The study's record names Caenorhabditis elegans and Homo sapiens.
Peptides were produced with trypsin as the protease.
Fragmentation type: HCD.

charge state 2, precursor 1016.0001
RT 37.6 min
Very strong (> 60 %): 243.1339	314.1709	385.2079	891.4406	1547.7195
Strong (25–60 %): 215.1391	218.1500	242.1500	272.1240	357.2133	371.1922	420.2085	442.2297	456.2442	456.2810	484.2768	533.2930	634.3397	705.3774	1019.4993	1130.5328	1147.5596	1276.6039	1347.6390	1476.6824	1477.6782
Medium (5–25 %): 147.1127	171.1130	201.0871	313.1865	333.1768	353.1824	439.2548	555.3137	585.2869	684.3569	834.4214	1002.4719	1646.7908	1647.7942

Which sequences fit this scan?
LEAAVAEAEQQGEATLSDAK (confident, 99%)

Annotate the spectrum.
147.1127 y1, 171.1130 internal-AV, 201.0871 internal-EA, 215.1391 a2, 218.1500 y2, 242.1500 internal-AAV, 243.1339 b2, 272.1240 internal-EAA, 313.1865 internal-AAVA, 314.1709 b3, 333.1768 y3, 357.2133 a4, 371.1922 internal-EAAV, 385.2079 b4, 420.2085 y4, 456.2810 a5, 484.2768 b5, 533.2930 y5, 555.3137 b6, 634.3397 y6, 684.3569 b7, 705.3774 y7, 834.4214 y8, 891.4406 y9, 1002.4719 y10-NH3, 1019.4993 y10, 1130.5328 y11-NH3, 1147.5596 y11, 1276.6039 y12, 1347.6390 y13, 1476.6824 y14, 1477.6782 y14+i, 1547.7195 y15, 1646.7908 y16, 1647.7942 y16+i

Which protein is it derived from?
Keratin, type II cuticular Hb4 (KRT84, Q9NSB2, Homo sapiens), residues 405 to 424.

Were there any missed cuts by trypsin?
No missed cleavages.

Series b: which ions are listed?
b2, b3, b4, b5, b6 and b7.